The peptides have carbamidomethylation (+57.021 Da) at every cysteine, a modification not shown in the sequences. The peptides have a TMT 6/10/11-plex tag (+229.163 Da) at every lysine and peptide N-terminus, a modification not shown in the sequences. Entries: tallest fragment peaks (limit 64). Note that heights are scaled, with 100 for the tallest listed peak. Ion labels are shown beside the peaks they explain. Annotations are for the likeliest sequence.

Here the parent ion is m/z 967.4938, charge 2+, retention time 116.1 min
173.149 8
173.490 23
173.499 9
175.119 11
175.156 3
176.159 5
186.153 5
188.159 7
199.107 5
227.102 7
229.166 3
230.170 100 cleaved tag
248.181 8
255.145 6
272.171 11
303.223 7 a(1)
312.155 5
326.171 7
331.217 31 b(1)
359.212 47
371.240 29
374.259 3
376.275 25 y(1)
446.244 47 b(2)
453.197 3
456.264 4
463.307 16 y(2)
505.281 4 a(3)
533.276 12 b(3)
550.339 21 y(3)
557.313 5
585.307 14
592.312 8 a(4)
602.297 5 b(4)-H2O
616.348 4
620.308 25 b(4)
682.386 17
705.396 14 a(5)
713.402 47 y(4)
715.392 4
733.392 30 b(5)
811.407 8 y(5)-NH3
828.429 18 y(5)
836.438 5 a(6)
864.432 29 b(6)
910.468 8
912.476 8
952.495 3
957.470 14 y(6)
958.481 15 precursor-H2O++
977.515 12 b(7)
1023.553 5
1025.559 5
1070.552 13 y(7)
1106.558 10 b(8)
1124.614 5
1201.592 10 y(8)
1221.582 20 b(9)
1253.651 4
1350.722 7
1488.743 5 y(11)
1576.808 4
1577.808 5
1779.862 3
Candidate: TDSSLMLEDYSSK (99%)
PTMs: only the fixed ones; Chemical formula: C77[13C]8H138N16[15N]2O30S; Calculated mass: 1932.9756 Da; Precursor mass error: -1.3 ppm; Bonds covered: 12 of 12; Order taken from the database: none
Further peaks fit a co-eluting peptide: EPEPEVITEPVDVPR [z=2] - 175.119 (y(1)), 272.171 (y(2)), 371.240 (y(3)), 456.264 (b(2)), 585.307 (b(3)), 682.386 (y(6)), 910.468 (b(6)), 912.476 (y(8)), 1023.553 (b(7)), 1025.559 (y(9)), 1253.651 (b(9)), 1350.722 (y(12))

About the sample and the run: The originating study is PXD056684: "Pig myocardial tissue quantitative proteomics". Biological source: Sus scrofa domesticus. Sample details: strain: Large White; material: myocardial tissue. Cleavage enzyme: trypsin. Instrument: Orbitrap Fusion (fragmentation by HCD).